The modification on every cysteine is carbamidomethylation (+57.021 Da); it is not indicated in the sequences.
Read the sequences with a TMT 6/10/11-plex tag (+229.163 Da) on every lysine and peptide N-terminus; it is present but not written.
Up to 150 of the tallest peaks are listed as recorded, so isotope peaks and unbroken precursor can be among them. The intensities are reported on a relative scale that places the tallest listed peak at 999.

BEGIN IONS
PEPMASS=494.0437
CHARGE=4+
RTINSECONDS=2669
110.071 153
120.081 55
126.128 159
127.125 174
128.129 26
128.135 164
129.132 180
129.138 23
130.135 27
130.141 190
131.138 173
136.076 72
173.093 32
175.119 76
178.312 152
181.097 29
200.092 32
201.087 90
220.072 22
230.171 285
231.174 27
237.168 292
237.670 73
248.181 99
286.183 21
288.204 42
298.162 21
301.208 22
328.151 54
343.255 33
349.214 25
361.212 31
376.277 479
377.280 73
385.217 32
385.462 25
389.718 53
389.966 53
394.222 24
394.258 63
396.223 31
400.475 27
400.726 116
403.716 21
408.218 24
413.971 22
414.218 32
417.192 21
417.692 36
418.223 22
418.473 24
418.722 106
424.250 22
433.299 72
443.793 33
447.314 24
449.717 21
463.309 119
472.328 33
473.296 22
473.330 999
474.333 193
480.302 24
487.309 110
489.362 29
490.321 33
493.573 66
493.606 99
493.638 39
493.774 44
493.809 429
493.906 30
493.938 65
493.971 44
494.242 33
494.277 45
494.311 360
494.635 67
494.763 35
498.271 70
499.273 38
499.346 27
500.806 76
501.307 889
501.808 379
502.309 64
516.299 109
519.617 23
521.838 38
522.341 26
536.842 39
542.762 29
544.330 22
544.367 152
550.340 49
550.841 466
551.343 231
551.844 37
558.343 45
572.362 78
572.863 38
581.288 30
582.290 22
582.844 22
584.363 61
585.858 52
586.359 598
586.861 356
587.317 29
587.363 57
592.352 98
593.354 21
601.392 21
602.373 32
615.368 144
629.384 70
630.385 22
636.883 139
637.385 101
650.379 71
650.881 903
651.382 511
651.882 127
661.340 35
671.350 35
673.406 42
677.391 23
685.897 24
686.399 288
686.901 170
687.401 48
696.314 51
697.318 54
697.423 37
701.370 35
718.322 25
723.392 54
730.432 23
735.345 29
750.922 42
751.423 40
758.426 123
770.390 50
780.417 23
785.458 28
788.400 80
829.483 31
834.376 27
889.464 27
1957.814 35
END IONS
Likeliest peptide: AKEVDVAEAEPK
Confidence: 99%
Matched intensity: 61%
Neutral mass: 1972.146 Da
Stretches of unproven order: K2-E3
Fragment matches:
- 126.128: reporter ion
- 127.125: reporter ion
- 128.129: reporter ion
- 128.135: reporter ion
- 129.132: reporter ion
- 129.138: reporter ion
- 130.135: reporter ion
- 130.141: reporter ion
- 131.138: reporter ion
- 173.093: int. AE-CO
- 201.087: int. AE
- 230.171: cleaved tag
- 231.174: cleaved tag isotope
- 237.168: y2++
- 237.670: y2++ isotope
- 301.208: b1
- 376.277: y1
- 377.280: y1 isotope
- 394.258: b3++
- 443.793: b4++
- 473.330: y2
- 474.333: y2 isotope
- 487.309: int. KE
- 501.307: b5++
- 501.808: b5++ isotope
- 502.309: b5++ 2nd isotope
- 550.841: b6++
- 551.343: b6++ isotope
- 551.844: b6++ 2nd isotope
- 584.363: y3-H2O
- 586.359: b7++
- 586.861: b7++ isotope
- 587.363: b7++ 2nd isotope
- 602.373: y3
- 650.881: b8++
- 651.382: b8++ isotope
- 651.882: b8++ 2nd isotope
- 673.406: y4
- 677.391: b9-H2O++
- 686.399: b9++
- 686.901: b9++ isotope
- 687.401: b9++ 2nd isotope
- 750.922: b10++
- 751.423: b10++ isotope

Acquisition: In terms of species, the sample is from Arabidopsis thaliana. Sample conditions: strain: Col-4; material: seedlings; genotype: wild type; medium: half-strength Murashige and Skoog, 1% sucrose, agar; fraction: 5. Protease for the digest: trypsin. Acquisition: HCD on Orbitrap Fusion Lumos.